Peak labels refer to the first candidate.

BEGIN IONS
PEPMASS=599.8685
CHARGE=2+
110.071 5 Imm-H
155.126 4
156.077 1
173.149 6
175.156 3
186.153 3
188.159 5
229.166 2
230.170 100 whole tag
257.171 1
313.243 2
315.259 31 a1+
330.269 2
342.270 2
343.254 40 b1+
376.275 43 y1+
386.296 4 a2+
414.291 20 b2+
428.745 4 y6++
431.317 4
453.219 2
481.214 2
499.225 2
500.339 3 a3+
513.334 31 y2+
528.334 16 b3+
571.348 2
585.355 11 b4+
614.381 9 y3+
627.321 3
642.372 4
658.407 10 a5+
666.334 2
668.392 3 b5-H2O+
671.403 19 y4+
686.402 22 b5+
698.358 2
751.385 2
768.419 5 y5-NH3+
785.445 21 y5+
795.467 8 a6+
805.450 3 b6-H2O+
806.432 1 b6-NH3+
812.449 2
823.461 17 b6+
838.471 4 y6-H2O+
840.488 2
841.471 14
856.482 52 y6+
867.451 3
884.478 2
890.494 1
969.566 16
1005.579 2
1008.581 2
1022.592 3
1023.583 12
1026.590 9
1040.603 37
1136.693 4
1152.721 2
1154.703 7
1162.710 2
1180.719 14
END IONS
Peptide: [TMT6plex]-IANGTHK[TMT6plex]
ID confidence: 0.99
PTMs: a TMT 6/10/11-plex tag on the N-terminus and a TMT 6/10/11-plex tag on K7
Theoretical neutral mass: 1197.7236 Da
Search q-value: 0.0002
Source protein: Ribonuclease J 1 (rnj1, Q99V09)
Species: Staphylococcus aureus
Precursor neutral mass: 1197.722 Da
Order not fixed by the main ion series: none

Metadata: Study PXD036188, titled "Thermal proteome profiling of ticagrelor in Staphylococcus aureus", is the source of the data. Organism(s): Staphylococcus aureus. Sample details: tmt mix: ticagrelor doses and temperatures (2D thermal proteome profiling). Digestion of the proteins employed trypsin. Analysis was carried out on Q Exactive.